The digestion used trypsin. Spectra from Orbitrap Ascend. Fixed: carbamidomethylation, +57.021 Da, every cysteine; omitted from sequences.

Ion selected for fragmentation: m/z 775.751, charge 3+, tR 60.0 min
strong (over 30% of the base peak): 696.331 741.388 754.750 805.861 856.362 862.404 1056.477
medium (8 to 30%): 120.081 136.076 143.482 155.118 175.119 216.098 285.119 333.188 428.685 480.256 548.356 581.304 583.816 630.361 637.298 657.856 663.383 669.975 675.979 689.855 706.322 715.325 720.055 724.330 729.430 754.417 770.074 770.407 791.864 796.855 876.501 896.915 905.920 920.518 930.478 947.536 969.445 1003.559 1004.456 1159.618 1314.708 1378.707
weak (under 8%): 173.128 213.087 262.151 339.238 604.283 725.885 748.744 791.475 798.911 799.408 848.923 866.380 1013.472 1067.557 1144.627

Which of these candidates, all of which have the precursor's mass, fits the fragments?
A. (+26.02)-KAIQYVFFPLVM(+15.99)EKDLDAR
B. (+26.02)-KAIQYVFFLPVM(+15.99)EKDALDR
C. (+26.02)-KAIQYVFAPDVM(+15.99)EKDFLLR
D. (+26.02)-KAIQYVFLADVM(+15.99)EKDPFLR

Answer: C

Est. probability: 85%
Identified fragments: y1 (175.119) | y4 (548.356) | y5 (663.383) | y6 (791.475) | y7 (920.518) | y8 (1067.557) | y9²⁺ (583.816) | y11 (1378.707) | y11²⁺ (689.855) | y13²⁺ (798.911) | b1 (155.118) | b3 (339.238) | b5 (630.361) | b6 (729.430) | b7 (876.501) | b8 (947.536) | b10 (1159.618) | y8-CH4SO (1003.559) | y11-CH4SO (1314.708) | y11-CH4SO²⁺ (657.856) | prec-CH4SO³⁺ (754.417) | prec-NH3³⁺ (770.074) | imm. F (120.081) | imm. Y (136.076) | prec-CH4SO³⁺ isotope (754.750) | prec-NH3³⁺ isotope (770.407) | y13²⁺ isotope (799.408)